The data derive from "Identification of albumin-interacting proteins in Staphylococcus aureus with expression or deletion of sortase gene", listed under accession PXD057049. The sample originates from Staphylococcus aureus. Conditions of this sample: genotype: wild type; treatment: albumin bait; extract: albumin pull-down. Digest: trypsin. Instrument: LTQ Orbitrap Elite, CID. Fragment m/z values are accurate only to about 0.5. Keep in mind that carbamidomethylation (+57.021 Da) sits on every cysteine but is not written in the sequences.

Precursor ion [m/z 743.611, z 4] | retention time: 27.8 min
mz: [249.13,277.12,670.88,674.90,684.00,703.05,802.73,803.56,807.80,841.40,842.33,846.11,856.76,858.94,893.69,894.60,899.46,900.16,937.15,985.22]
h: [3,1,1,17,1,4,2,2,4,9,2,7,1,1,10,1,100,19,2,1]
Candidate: unknown
Neutral mass: 2970.415 Da